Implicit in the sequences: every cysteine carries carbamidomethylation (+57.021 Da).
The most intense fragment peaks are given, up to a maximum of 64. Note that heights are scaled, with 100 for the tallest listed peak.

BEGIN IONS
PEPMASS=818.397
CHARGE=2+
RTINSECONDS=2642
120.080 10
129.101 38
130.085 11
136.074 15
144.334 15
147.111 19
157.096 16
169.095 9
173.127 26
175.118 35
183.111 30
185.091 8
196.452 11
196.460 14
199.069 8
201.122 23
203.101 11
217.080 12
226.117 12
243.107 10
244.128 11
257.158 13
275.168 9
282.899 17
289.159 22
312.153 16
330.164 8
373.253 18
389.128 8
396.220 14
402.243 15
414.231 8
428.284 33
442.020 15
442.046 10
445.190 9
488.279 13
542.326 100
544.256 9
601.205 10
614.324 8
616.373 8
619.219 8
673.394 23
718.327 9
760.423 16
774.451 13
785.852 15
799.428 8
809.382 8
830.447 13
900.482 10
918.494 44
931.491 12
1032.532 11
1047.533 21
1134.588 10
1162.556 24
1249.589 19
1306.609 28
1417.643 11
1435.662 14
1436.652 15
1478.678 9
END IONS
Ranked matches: {"VTEGSDETGSGTLLNR": "99%"}
Mods: none; Calculated monoisotopic mass: 1634.7748 Da; Intensity explained: 41%; Bond coverage: 12 of 15; Order taken from the database: V1-T2, T8-G9, T12-L13
Fragment ions: 173.127: a2, 175.118: y1, 183.111: b2-H2O, 201.122: b2, 289.159: y2, 312.153: b3-H2O, 330.164: b3, 389.128: internal EGSD, 402.243: y3, 616.373: y5, 673.394: y6, 718.327: y14^2, 760.423: y7, 799.428: y8-H2O, 809.382: parent-H2O^2, 900.482: y9-H2O, 918.494: y9, 1047.533: y10, 1162.556: y11, 1249.589: y12, 1306.609: y13, 1417.643: y14-H2O, 1435.662: y14

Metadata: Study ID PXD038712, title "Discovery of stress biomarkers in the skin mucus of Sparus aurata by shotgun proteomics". Sample from Sparus aurata. Sample conditions: material: skin mucus; treatment: hypoxia. The peptides come from proteins digested with trypsin. Instrument for these spectra: Q Exactive.